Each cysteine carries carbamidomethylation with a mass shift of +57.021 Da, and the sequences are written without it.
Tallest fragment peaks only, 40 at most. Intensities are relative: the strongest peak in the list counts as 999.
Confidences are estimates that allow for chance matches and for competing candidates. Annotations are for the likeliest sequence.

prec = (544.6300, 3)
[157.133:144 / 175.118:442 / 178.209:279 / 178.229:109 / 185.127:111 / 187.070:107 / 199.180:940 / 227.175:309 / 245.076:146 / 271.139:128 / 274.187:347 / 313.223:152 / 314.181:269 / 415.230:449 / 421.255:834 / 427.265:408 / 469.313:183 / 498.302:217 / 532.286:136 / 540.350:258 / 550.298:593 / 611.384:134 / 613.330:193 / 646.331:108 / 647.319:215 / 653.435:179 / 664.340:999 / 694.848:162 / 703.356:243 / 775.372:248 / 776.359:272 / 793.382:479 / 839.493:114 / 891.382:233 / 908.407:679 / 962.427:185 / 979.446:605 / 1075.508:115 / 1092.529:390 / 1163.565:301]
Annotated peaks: 175.118 (y1 +R) | 274.187 (y2 +V) | 421.255 (y3 +F) | 550.298 (y4 +E) | 664.340 (y5 +N) | 793.382 (y6 +E) | 908.407 (y7 +D) | 979.446 (y8 +A) | 1092.529 (y9 +L) | 1163.565 (y10 +A) | 703.356 (y11++ +K[GG]) | 227.175 (b2 +IL) | 469.313 (b3 +K[GG]) | 540.350 (b4 +A) | 653.435 (b5 +L) | 839.493 (b7 +AD) | 532.286 (y4-H2O) | 646.331 (y5-H2O) | 647.319 (y5-NH3) | 775.372 (y6-H2O) | 776.359 (y6-NH3) | 891.382 (y7-NH3) | 962.427 (y8-NH3) | 1075.508 (y9-NH3) | 694.848 (y11-NH3++) | 199.180 (a2) | 157.133 (int AL-CO) | 185.127 (int AL) | 187.070 (int AD) | 245.076 (int DE) | 314.181 (int K[GG]A) | 427.265 (int LK[GG]A) | 498.302 (int K[GG]ALA)
Peptide: ILK[GG]ALADENEFVR, probability 99%
Modified residues: a diglycine remnant of ubiquitin on K3
Elemental formula: C72H118N20O23
Theoretical neutral mass: 1630.8679 Da
Precursor mass error: +0.2 ppm
Source protein: Stalled ribosome sensor GCN1 (GCN1, Q92616)
Protein positions: 1782-1794
Residues the ladder does not order: none

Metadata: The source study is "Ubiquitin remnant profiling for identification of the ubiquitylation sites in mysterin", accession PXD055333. The biological source of the sample is Homo sapiens. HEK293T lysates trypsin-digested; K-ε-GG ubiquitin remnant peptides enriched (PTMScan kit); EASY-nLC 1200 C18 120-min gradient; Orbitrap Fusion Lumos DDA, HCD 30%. enzyme=trypsin. Acquisition: HCD on Orbitrap Fusion Lumos.